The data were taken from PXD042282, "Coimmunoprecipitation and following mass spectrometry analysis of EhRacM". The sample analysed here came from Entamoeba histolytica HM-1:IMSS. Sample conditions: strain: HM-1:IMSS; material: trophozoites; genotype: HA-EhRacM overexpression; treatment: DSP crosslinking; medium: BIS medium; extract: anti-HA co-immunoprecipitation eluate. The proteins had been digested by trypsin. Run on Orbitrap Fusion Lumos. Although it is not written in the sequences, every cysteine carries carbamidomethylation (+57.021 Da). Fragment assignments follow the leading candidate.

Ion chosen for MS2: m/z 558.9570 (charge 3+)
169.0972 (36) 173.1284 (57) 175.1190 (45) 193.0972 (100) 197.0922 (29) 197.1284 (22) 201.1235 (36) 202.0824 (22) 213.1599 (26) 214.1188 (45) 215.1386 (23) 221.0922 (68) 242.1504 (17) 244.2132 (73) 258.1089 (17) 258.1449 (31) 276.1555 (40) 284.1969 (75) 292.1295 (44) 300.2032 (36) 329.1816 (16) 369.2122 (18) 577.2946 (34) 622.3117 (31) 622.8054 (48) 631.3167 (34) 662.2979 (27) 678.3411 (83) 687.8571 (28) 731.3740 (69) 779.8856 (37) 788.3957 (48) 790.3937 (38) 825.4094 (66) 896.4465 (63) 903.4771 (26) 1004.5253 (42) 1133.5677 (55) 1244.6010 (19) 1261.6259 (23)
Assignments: 173.13 [internal-SL-CO], 197.09 [b2-NH3], 197.13 [internal-TL-H2O], 201.12 [internal-SL], 202.08 [internal-NS], 214.12 [b2], 215.14 [internal-TL], 242.15 [internal-LQ], 258.11 [internal-QE], 258.14 [y2-H2O], 276.16 [y2], 329.18 [internal-SLQ], 622.31 [y10-H2O 2+], 622.81 [y10-NH3 2+], 631.32 [y10 2+], 662.30 [y5], 687.86 [y11 2+], 731.37 [y12 2+], 779.89 [y13-NH3 2+], 788.40 [y13 2+], 790.39 [y6], 903.48 [y7], 1004.53 [y8], 1133.57 [y9], 1244.60 [y10-NH3], 1261.63 [y10]
Peptide call: VNSLQETLKQEEEK [99%]
Mods: none
Theoretical neutral mass: 1673.8472 Da
Mass error: +1.2 ppm
Bond coverage: 10 of 13
Protein: C2 domain containing protein (EHI_069950, C4MA60)
Residues: 134-147
Neutral mass: 1673.849 Da
Further peaks fit a co-eluting peptide: GYAFTTTAER/2 at m/z 558.77, with 175.12 [y1], 221.09 [b2], 292.13 [b3], 577.29 [y5], 678.34 [y6], 825.41 [y7], 896.45 [y8]